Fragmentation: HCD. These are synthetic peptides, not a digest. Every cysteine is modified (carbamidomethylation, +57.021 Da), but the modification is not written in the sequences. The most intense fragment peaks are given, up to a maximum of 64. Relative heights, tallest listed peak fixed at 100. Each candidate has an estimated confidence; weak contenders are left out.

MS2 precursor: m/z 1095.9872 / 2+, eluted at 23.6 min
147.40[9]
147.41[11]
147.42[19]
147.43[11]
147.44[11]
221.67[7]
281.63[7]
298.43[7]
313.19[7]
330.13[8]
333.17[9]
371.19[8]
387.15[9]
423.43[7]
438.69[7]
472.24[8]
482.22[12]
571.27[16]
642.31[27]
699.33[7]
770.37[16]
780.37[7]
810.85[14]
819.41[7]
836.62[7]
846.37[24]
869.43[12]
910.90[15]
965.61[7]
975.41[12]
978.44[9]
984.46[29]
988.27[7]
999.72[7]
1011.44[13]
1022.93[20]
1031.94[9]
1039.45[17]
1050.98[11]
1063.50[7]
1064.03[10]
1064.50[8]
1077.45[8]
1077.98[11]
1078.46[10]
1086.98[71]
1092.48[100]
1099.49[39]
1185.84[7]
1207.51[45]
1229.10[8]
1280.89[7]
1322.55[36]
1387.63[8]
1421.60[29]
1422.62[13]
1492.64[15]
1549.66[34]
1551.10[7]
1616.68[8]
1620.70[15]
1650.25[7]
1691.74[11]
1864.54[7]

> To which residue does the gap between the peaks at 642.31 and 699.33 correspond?
The peaks are 57.02 apart, matching glycine (G) with residue mass 57.02.

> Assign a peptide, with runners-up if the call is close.
LGAEEAAGAVDDGGCSRGGGAGEK, 0.99

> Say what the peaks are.
330.13 int. AEE; 333.17 y3; 371.19 b4; 387.15 int. GAEE; 482.22 b5-H2O; 571.27 b6; 642.31 b7; 699.33 b8; 770.37 b9; 810.85 y18^2+; 846.37 y19^2+; 869.43 b10; 910.90 y20^2+; 975.41 y21^2+; 978.44 y10; 984.46 b11; 1022.93 b23^2+; 1039.45 y23^2+; 1086.98 prec-H2O^2+; 1092.48 y12; 1099.49 b12; 1207.51 y13; 1322.55 y14; 1421.60 y15; 1492.64 y16; 1549.66 y17; 1616.68 b17; 1620.70 y18; 1691.74 y19

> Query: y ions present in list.
y3, y10, y12, y13, y14, y15, y16, y17, y18, y19, y20, y21 and y23.

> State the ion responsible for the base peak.
mz=1092.48; ion=y12; description=the last 12 residues (GGCSRGGGAGEK), charge 1+

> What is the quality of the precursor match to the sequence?
Calculated m/z: 1095.9876; error: -0.4 ppm.

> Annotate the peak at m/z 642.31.
The peak at m/z 642.31 is the ion b7, which here means the first 7 residues (LGAEEAA), charge 1+.